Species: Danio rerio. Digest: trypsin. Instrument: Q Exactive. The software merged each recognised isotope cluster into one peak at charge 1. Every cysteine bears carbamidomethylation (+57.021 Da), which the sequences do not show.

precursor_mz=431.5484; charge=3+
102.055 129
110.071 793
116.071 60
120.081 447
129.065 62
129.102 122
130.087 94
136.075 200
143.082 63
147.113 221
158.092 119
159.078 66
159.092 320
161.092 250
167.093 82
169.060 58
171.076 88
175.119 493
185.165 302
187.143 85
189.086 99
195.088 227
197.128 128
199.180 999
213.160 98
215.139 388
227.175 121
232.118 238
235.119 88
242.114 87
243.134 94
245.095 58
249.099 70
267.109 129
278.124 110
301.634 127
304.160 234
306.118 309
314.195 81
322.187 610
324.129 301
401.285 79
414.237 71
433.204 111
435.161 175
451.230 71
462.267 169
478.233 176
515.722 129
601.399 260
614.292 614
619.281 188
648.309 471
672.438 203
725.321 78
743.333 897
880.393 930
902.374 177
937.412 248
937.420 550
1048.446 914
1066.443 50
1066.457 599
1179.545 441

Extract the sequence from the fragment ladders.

From precursor m/z 431.5484 and charge 3+, the neutral mass comes to 1291.623 Da.

y series, C-terminal end first, starting from the mass of water plus a proton (19.018):
y1 175.119: +156.101 = R
y2 322.187: +147.068 = F
y3 451.230: +129.043 = E
y4 614.292: +163.062 = Y
y5 743.333: +129.041 = E
y6 880.393: +137.060 = H
y7 937.420: +57.027 = G
y8 1066.457: +129.037 = E
y9 1179.545: +113.088 = L/I
Difference between MH+ and the last y ion: 113.09 = L/I

Answer: the peptide is LIEGHEYEFR, with calculated mass 1291.620 Da. The mass differences alone cannot distinguish L from I.

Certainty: 99%
Fragment annotation:
- a2, 199.18
- y6, 880.39
- y8-H2O, 1048.45
- y5, 743.33
- immonium H, 110.07
- y4, 614.29
- y2, 322.19
- y8, 1066.46
- y7, 937.42
- y1, 175.12
- immonium F, 120.08
- y9, 1179.55
- int. IE-CO, 215.14
- int. EGH-H2O, 306.12
- int. EGH, 324.13
- int. GH, 195.09
- immonium Y, 136.08
- immonium E, 102.06
- int. HE, 267.11
- b2, 227.18
- y1-NH3, 158.09
- int. IE, 243.13
- int. GH-CO, 167.09
- y5-H2O, 725.32
- y3, 451.23
- int. HE-H2O, 249.10